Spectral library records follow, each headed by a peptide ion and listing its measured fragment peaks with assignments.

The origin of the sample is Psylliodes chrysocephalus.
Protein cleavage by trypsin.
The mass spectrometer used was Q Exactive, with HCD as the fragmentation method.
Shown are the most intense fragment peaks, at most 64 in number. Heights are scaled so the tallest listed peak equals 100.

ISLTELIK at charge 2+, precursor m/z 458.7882
69.071 3
70.066 37
72.081 5
83.925 2
83.931 2
84.045 1 immonium E-H2O
84.081 11 immonium K-NH3
86.097 100 immonium L/I
120.081 7
129.102 6 y1-H2O
130.086 4 y1-NH3
136.076 16
147.113 7 y1
157.133 3
159.091 1
173.128 15 a2
175.119 3
183.113 1 b2-H2O
183.149 2
185.128 1
185.164 1
187.107 1
197.165 2
199.180 1
200.140 1
201.123 14 b2
215.138 3 int LT
222.346 1
229.117 3
229.155 72
231.097 1 int TE
231.170 2
232.119 1
247.144 4
260.197 4 y2
261.122 1
284.197 6
296.196 2 b3-H2O
305.110 1
344.181 4 int LTE
373.280 3 y3
377.254 1
384.295 2
392.218 3
412.292 2
413.202 2
431.213 2 int SLTE
447.259 3
497.378 4
502.321 3 y4
525.381 7
526.285 2 b5-H2O
526.374 2
544.296 3 b5
575.352 3
603.370 7 y5
660.442 4
688.437 10
716.455 8 y6
803.487 15 y7
Chance of being right: 99%

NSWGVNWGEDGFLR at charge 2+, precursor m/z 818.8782
120.081 16 immonium F
129.102 11
130.065 12
132.081 6
136.076 15
147.113 6
157.061 6
159.092 100 immonium W
174.087 15 a2
175.119 23 y1
183.149 6
201.123 11
202.082 25 b2
215.139 16
244.109 17 int WG
249.159 9
274.117 9 int SW
277.117 7
288.203 8 y2
331.139 7 int SWG
332.199 6
333.193 16
358.160 10
370.151 17 b3-H2O
371.132 6 b3-NH3
385.152 9
386.157 15
387.153 16
388.161 33 b3
392.144 20
427.172 24 b4-H2O
428.156 12 b4-NH3
445.182 24 b4
446.192 6
457.224 13
477.235 6
485.227 8
486.220 13
491.211 10
492.293 47 y4
505.229 18
516.256 8 a5
526.237 6 b5-H2O
544.247 7 b5
604.297 7
607.321 15 y5
709.829 8 y12-NH3^2+
718.335 12 y12^2+
733.350 6
736.364 11 y6
757.842 6
788.388 7
793.384 81 y7
801.363 6
810.358 6 p-NH3^2+
979.463 48 y8
1062.504 6
1076.484 14 y9-NH3
1093.506 95 y9
1192.573 22 y10
1205.537 7
1232.580 6 y11-NH3
1249.597 84 y11
1435.670 11 y12
Chance of being right: 99%

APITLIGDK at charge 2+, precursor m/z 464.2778
70.066 68 immonium P
72.081 20
84.045 7
84.081 11 immonium K-NH3
86.097 100 immonium L/I
87.056 8
102.055 9
104.053 15
110.072 8
120.081 26
129.102 21 y1-H2O
130.086 7 y1-NH3
132.077 8
136.076 18
141.066 10
141.102 38 a2
143.118 6
147.113 22 y1
155.082 6
159.077 16
169.097 38 b2
169.133 8
173.128 9
175.119 15
183.149 37 int PI-CO
185.164 11
187.071 11
195.076 7
199.180 10
201.124 5
204.133 7
207.113 20
211.144 19 int PI
215.139 9 int IT
217.135 21
221.129 8
226.082 6
229.100 6
232.140 8
235.107 8
243.108 8
245.130 19
249.123 6
259.075 11
260.198 7
272.175 14
295.167 8
315.157 21
318.147 19
319.161 14 y3
374.714 8
395.202 9
419.756 10 y8-H2O^2+
426.563 10
426.896 9
428.760 68 y8^2+
432.245 12 y4
443.210 9
476.237 6
545.330 10 y5
590.818 9
629.309 12
646.376 38 y6
759.460 17 y7
Chance of being right: 99%